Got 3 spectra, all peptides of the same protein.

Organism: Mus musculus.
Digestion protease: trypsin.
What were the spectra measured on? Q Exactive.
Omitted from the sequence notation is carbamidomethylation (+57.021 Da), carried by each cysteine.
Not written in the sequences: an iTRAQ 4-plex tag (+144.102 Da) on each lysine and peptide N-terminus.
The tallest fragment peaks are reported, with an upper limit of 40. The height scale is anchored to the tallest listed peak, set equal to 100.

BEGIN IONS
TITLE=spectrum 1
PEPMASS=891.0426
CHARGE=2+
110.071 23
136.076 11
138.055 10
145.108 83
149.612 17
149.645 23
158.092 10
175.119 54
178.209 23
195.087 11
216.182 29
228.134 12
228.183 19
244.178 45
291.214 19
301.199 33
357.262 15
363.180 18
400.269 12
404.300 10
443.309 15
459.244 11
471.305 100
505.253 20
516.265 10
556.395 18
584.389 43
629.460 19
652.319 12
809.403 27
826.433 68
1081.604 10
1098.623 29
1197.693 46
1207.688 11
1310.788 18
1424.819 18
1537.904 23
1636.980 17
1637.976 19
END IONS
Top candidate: VLNIVKPNVGHFR
Match probability: 0.99
Peaks accounted for: 110.071 (imm. H) | 145.108 (tag ion) | 158.092 (y1-NH3) | 175.119 (y1) | 195.087 (int(GH)) | 216.182 (a1) | 228.134 (int(LN)) | 244.178 (b1) | 357.262 (b2) | 443.309 (a3) | 459.244 (y3) | 471.305 (b3) | 505.253 (int(PNVGH)) | 516.265 (y4) | 556.395 (a4) | 584.389 (b4) | 652.319 (int(PNVGHF)) | 809.403 (y7-NH3) | 826.433 (y7) | 1081.604 (y8-NH3) | 1098.623 (y8) | 1197.693 (y9) | 1310.788 (y10) | 1424.819 (y11) | 1537.904 (y12)

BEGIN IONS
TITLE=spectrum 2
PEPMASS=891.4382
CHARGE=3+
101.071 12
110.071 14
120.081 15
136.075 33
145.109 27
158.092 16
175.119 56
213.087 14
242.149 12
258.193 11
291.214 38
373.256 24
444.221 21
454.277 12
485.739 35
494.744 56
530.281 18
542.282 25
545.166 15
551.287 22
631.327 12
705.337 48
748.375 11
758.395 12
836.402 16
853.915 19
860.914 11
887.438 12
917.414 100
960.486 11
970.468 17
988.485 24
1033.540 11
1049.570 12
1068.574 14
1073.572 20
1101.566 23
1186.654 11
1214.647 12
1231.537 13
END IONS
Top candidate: NRDVEETLLQVAQDPDCGDVVR
Match probability: 0.99
Peaks accounted for: 101.071 (imm. Q) | 145.109 (tag ion) | 158.092 (y1-NH3) | 175.119 (y1) | 213.087 (int(DP)) | 242.149 (int(LQ)) | 373.256 (y3) | 444.221 (b6++) | 485.739 (b7-H2O++) | 494.744 (b7++) | 530.281 (b3) | 542.282 (b8-H2O++) | 545.166 (int(PDCGD)) | 551.287 (b8++) | 705.337 (y6) | 758.395 (b5) | 887.438 (b6) | 917.414 (y8) | 960.486 (a7) | 970.468 (b7-H2O) | 988.485 (b7) | 1073.572 (a8) | 1101.566 (b8) | 1186.654 (a9) | 1214.647 (b9) | 1231.537 (y11)

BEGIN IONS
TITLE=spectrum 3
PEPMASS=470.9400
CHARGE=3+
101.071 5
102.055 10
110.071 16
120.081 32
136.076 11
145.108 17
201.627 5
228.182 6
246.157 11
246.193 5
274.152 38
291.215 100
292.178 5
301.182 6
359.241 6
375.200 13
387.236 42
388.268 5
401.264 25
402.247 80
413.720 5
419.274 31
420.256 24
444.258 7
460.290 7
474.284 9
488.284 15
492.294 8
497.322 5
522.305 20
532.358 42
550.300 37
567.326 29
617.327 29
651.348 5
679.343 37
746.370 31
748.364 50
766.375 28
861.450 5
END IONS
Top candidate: ELYESILQK
Match probability: 0.99
Peaks accounted for: 101.071 (imm. Q) | 102.055 (imm. E) | 136.076 (imm. Y) | 145.108 (tag ion) | 201.627 (y2-NH3++) | 246.157 (a1) | 274.152 (b1) | 291.215 (y1) | 359.241 (a2) | 387.236 (b2) | 401.264 (y2-H2O) | 402.247 (y2-NH3) | 419.274 (y2) | 522.305 (a3) | 532.358 (y3) | 550.300 (b3) | 651.348 (a4) | 679.343 (b4) | 748.364 (b5-H2O) | 766.375 (b5) | 861.450 (b6-H2O)

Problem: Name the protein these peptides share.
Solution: Phosphatidate cytidylyltransferase, mitochondrial (Tamm41, Q3TUH1).

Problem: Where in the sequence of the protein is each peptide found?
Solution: VLNIVKPNVGHFR (201-213), ELYESILQK (214-222), NRDVEETLLQVAQDPDCGDVVR (269-290).

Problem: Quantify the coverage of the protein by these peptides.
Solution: The peptides include 44 of the 337 residues of the protein (13%).